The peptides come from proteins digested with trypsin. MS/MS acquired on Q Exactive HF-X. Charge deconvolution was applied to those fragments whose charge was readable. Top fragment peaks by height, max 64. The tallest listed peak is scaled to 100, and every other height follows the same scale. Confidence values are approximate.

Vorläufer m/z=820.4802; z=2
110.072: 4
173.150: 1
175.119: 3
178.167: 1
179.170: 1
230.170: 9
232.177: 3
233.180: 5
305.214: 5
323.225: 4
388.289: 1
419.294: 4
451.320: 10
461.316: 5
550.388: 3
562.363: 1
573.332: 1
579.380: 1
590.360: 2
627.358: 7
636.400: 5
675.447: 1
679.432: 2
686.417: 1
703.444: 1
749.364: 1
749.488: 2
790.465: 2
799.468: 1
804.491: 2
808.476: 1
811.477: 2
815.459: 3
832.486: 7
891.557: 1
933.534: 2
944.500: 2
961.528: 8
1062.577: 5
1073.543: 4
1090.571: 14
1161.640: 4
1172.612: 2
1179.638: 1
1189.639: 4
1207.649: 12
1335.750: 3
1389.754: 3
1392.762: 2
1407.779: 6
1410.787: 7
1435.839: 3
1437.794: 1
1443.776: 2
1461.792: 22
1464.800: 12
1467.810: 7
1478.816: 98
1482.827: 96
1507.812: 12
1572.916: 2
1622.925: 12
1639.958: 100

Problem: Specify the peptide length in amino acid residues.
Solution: Length: 8 residues.

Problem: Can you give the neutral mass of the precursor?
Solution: 1638.946 Da, calculated as (m/z − 1.00728) × 2.

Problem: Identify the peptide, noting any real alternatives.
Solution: (tmtpro)-RQ(deam)LEEEVK(tmtpro) (firm)

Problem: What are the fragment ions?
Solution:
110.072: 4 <?>
173.150: 1 <?>
175.119: 3 <?>
178.167: 1 <?>
179.170: 1 <?>
230.170: 9 <?>
232.177: 3 <?>
233.180: 5 <?>
305.214: 5 <tag ion>
323.225: 4 <?>
388.289: 1 <?>
419.294: 4 <?>
451.320: 10 <y1>
461.316: 5 <b1>
550.388: 3 <y2>
562.363: 1 <a2>
573.332: 1 <b2-NH3>
579.380: 1 <?>
590.360: 2 <b2>
627.358: 7 <?>
636.400: 5 <?>
675.447: 1 <a3>
679.432: 2 <y3>
686.417: 1 <b3-NH3>
703.444: 1 <b3>
749.364: 1 <?>
749.488: 2 <?>
790.465: 2 <y4-H2O>
799.468: 1 <?>
804.491: 2 <a4>
808.476: 1 <y4>
811.477: 2 <p-H2O^2>
815.459: 3 <b4-NH3>
832.486: 7 <b4>
891.557: 1 <?>
933.534: 2 <a5>
944.500: 2 <b5-NH3>
961.528: 8 <b5>
1062.577: 5 <a6>
1073.543: 4 <b6-NH3>
1090.571: 14 <b6>
1161.640: 4 <y7-H2O>
1172.612: 2 <b7-NH3>
1179.638: 1 <y7>
1189.639: 4 <b7>
1207.649: 12 <?>
1335.750: 3 <?>
1389.754: 3 <?>
1392.762: 2 <?>
1407.779: 6 <?>
1410.787: 7 <?>
1435.839: 3 <?>
1437.794: 1 <?>
1443.776: 2 <?>
1461.792: 22 <?>
1464.800: 12 <?>
1467.810: 7 <?>
1478.816: 98 <?>
1482.827: 96 <?>
1507.812: 12 <?>
1572.916: 2 <?>
1622.925: 12 <?>
1639.958: 100 <p>

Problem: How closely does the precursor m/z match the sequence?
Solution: m/z calculated: 820.4792. Resulting error: +1.3 ppm.

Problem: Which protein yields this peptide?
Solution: Myosin-7 (MYH7, P12883), residues 1317 to 1324.